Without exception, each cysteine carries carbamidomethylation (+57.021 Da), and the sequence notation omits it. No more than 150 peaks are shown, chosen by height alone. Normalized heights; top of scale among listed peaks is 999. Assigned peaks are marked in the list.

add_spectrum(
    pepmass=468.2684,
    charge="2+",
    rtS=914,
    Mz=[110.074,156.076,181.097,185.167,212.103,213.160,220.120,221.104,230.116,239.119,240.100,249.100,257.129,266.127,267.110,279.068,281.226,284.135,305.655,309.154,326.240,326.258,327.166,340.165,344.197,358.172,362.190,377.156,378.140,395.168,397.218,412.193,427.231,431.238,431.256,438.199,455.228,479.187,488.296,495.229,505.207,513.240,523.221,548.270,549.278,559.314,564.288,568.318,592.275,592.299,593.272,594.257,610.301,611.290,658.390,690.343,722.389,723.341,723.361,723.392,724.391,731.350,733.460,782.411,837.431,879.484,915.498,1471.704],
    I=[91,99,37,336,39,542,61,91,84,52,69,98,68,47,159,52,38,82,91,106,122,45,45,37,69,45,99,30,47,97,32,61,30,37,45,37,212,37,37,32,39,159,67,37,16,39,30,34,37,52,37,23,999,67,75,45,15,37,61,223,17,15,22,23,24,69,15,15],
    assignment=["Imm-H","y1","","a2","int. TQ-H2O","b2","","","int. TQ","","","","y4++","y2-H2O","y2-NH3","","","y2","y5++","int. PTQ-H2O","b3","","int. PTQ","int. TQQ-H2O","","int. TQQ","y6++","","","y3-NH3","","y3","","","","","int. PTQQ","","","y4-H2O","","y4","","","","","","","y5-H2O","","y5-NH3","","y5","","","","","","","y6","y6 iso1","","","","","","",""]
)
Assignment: VLIPTQQH (0.99)
Elemental formula: C42H70N12O12; Mass error: -1.5 ppm; Backbone bonds with an ion: 6 of 7; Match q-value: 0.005; Neutral mass: 934.522 Da; Termini: one end was not made by the enzyme

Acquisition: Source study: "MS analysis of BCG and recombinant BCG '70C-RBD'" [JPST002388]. Conditions of this sample: organism: Mycobacterium bovis BCG; medium: Sauton medium; extract: SDS-PAGE gel band, in-gel trypsin digest. Digest: trypsin. These spectra were measured on TripleTOF 5600.